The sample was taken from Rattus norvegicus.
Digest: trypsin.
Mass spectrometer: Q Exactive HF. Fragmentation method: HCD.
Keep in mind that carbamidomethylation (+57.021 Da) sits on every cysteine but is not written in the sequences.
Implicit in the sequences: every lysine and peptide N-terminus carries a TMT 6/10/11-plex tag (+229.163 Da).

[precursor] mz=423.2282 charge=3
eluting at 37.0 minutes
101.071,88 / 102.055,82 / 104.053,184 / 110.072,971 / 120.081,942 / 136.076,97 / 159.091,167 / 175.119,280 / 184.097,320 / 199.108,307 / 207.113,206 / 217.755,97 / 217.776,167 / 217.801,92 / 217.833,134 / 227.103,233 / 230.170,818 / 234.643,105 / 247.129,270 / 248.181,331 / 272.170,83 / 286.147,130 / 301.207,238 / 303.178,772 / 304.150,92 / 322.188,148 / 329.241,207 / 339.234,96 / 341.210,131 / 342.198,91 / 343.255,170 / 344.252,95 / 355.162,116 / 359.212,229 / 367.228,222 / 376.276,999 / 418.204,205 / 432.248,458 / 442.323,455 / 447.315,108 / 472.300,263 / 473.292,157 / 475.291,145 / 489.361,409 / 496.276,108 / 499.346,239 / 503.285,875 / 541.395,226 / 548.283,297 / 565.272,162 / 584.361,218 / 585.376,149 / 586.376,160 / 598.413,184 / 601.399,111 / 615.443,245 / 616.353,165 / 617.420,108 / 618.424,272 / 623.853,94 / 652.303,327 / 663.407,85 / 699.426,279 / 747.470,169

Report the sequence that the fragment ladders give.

Neutral precursor mass: 1266.663 Da, from m/z 423.2282 at charge 3+.

Here is the y series, read from the C-terminus and starting from water plus a proton (19.018):
y1 175.119: +156.101 = R
y2 303.178: +128.059 = Q
y3 418.204: +115.026 = D
y4 565.272: +147.068 = F
y5 652.303: +87.031 = S
From the end of the y ladder to the whole peptide (MH+): 615.37 = a stretch that the mass alone does not identify

b ladder as read from the N-terminus, with a proton (1.007) as the base:
b1 301.207: +300.200 = A with the terminal +229.16
b2 432.248: +131.041 = M
b3 503.285: +71.037 = A

b 503.285 plus y 652.303 differs from the neutral mass plus two protons by 113.09 = L/I

We match the spectrum to AMALSFDQR, calculated mass 1266.659 Da. Telling L from I takes more than these masses.

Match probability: 99%
Identified fragments:
Imm-F: 120.081
b3: 503.285
whole tag: 230.170
y2: 303.178
b2: 432.248
y5: 652.303
y1: 175.119
b1: 301.207
y3: 418.204
Imm-M: 104.053
y4: 565.272
a3: 475.291
Imm-Q: 101.071